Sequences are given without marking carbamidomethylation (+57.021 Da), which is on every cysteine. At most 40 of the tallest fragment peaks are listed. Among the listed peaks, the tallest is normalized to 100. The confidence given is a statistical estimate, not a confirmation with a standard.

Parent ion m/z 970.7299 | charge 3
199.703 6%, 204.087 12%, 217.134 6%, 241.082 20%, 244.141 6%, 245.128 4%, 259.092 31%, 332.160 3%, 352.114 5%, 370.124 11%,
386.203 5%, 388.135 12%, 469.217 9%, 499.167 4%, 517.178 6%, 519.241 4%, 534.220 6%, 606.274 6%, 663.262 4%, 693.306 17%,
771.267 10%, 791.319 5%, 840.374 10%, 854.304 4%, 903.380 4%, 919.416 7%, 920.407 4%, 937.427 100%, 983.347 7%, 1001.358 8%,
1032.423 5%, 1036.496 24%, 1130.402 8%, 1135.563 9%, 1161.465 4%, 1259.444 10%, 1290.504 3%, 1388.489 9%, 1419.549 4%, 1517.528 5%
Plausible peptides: {"RSS(ph)TSGDTEEEEEEEVVPFSSDEQK": 0.65, "RS(ph)STSGDTEEEEEEEVVPFSSDEQK": 0.15, "RSSTS(ph)GDTEEEEEEEVVPFSSDEQK": 0.10, "RSST(ph)SGDTEEEEEEEVVPFSSDEQK": 0.05}
The fragments leave the site open.
Protein match: Zinc finger protein 185 (ZNF185, O15231)
Residues: 151-175
Precursor neutral mass: 2909.168 Da
Marked peaks under the best match: y4 (519.241), y5 (606.274), y6 (693.306), y7 (840.374), y8 (937.427), y8^2+ (469.217), y9 (1036.496), y10 (1135.563), b2 (244.141), b7 (771.267), b9 (1001.358), b10 (1130.402), b11 (1259.444), b12 (1388.489), b13 (1517.528), y3-18 (386.203), y8-18 (919.416), y8-17 (920.407), b8-18 (854.304), b9-98 (903.380), b9-18 (983.347), b10-98 (1032.423), b11-98 (1161.465), b12-98 (1290.504), b13-98 (1419.549), int. PF-28 (217.134), int. EE-18 (241.082), int. PF (245.128), int. EE (259.092), int. PFS (332.160), int. EEE-18 (370.124), int. EEE (388.135), int. EEEE (517.178), int. PFSSD (534.220), int. PFSSDE (663.262)

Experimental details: Organism of origin: Homo sapiens. Sample details: strain: U2OS expressing HA-RelA; material: HA-RelA immunoprecipitate from cell lysate; genotype: stable HA-RelA expression; extract: TiO2 phosphopeptide enrichment; medium: DMEM with 10% fetal bovine serum. Digested with trypsin. Instrument = Q Exactive HF; fragmentation = CID.